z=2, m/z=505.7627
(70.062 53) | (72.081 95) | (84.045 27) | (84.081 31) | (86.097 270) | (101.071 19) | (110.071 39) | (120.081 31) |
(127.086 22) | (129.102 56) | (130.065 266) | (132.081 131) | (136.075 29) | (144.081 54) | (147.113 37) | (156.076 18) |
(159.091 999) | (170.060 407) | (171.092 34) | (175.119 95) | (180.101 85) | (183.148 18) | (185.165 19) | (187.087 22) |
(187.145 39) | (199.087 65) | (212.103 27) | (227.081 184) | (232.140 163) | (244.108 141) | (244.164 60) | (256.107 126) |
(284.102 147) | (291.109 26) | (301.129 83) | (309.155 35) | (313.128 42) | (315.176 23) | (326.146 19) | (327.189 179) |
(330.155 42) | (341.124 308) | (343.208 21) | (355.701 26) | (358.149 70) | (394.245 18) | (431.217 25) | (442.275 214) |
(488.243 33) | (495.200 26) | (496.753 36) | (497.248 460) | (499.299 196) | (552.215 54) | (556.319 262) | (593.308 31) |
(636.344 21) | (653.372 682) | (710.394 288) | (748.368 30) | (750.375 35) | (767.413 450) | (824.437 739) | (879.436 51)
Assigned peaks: 175.119 (y_1+ +R) | 232.140 (y_2+ +G) | 442.275 (y_4+ +PI) | 499.299 (y_5+ +G) | 556.319 (y_6+ +G) | 653.372 (y_7+ +P) | 327.189 (y_7++) | 710.394 (y_8+ +G) | 355.701 (y_8++) | 767.413 (y_9+ +G) | 824.437 (y_10+ +G) | 244.108 (b_2+ +WG) | 301.129 (b_3+ +G) | 358.149 (b_4+ +G) | 636.344 (y_7-NH3+) | 330.155 (a_4+) | 496.753 (precursor-H2O++) | 497.248 (precursor-NH3++) | 212.103 (int(GGP)) | 309.155 (int(PGGP)) | 86.097 (imm L/I) | 159.091 (imm W)
Interpretation: WGGGPGGPIGR (prob. 99%)
PTMs: none
Molecular formula: C45H67N15O12
Precursor error: +1.5 ppm
Matched intensity: 66%
Bonds covered: 9 of 10
From protein: Uncharacterized protein (SMACR_08289, A0A8S8ZPF2)
Protein positions: 359-369
Species: Sordaria macrospora
Observed mass: 1009.511 Da
Stretches of unproven order: P8-I9

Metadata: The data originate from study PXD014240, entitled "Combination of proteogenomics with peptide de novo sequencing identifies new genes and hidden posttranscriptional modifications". The sample derives from Sordaria macrospora. Recorded for this sample: strain: R19027 (wild type); genotype: wild type; genome: PRJNA391581; material: mycelium; time: 7 days; medium: BMM liquid medium; method: trypsin digestion, pH 8. The digest was prepared with trypsin.